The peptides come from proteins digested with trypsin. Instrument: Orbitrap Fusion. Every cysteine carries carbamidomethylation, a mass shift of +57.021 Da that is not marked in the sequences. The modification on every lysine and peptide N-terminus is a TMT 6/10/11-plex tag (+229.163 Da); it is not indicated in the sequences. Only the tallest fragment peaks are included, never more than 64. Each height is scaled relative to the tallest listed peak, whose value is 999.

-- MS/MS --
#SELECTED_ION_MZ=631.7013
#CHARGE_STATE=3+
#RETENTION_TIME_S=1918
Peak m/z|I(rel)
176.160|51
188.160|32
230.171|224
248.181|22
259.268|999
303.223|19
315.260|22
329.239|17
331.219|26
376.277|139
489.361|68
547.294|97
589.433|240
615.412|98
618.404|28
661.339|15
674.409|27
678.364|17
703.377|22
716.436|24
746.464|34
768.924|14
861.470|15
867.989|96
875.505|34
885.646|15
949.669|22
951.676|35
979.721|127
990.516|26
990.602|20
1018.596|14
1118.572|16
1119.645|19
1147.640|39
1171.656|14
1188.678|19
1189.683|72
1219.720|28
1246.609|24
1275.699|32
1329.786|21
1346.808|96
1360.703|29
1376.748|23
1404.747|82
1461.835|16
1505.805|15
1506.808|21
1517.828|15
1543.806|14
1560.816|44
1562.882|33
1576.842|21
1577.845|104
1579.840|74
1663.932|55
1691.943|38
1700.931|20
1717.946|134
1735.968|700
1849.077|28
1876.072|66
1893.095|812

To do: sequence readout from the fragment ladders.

Since the precursor at m/z 631.7013 has charge 3+, its neutral mass is 1892.082 Da.

With water plus a proton (19.018) as the starting point, the y ladder from the C-terminus reads:
y1 376.277: +357.259 = K(+229.16)
y2 489.361: +113.084 = L/I
y3 618.404: +129.043 = E
y4 746.464: +128.060 = Q
y5 875.505: +129.041 = E
y7 1346.808: +471.303 = perhaps K(+229.16) + N (order unknown)
y8 1461.835: +115.027 = D
y9 1562.882: +101.047 = T
Delta mass, final y ion to intact peptide (MH+): 330.21 = T with the terminal +229.16

The b ions, taken from the N-terminus, build up from a proton (1.007):
b1 331.219: +330.212 = T with the terminal +229.16
b3 547.294: +216.075 = perhaps D + T, or E + S (order unknown)
b4 661.339: +114.045 = N
b5 1018.596: +357.257 = K(+229.16)
b6 1147.640: +129.044 = E
b7 1275.699: +128.059 = Q
b8 1404.747: +129.048 = E
b9 1517.828: +113.081 = L/I
From the last b ion to the whole peptide (MH+, less water): 357.25 = K(+229.16)

The matched peptide is TTDNKEQELK, calculated mass 1892.082 Da. Note that the steps do not separate L from I.

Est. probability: 99%
Identified fragments: {"tag ion": 230.17, "a1": 303.22, "b1": 331.22, "y1": 376.28, "y2": 489.36, "b3": 547.29, "y3": 618.40, "b4": 661.34, "y4": 746.46, "y5": 875.51, "a5": 990.60, "b5": 1018.60, "a6": 1119.65, "b6": 1147.64, "b7": 1275.70, "y7-NH3": 1329.79, "y7": 1346.81, "a8": 1376.75, "b8": 1404.75, "y8": 1461.84, "b9": 1517.83, "y9": 1562.88, "p": 1893.10}